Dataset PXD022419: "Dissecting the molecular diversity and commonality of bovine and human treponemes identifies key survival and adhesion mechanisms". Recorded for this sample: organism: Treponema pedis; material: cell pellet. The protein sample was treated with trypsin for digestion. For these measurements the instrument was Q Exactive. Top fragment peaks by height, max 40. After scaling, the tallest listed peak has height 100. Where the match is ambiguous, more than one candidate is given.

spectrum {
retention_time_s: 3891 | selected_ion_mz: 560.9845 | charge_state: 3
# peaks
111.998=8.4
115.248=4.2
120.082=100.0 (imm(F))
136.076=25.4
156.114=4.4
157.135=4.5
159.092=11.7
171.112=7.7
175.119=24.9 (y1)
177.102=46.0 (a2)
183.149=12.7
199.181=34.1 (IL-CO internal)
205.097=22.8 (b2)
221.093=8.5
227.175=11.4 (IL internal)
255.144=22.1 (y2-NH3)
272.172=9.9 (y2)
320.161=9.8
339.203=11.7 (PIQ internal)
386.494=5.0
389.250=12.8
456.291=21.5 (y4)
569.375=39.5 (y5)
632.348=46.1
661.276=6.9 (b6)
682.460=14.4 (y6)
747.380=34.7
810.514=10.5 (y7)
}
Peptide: GFEEPTPIQILAIPR
ID confidence: 0.99
Calculated mass: 1679.9247 Da
Precursor mass error: +4.2 ppm
Explained intensity: 66%
Bond coverage: 8 of 14
Neutral mass: 1679.932 Da
Order not shown by the fragments: G1-F2, E3-T6, P7-I8, A12-I13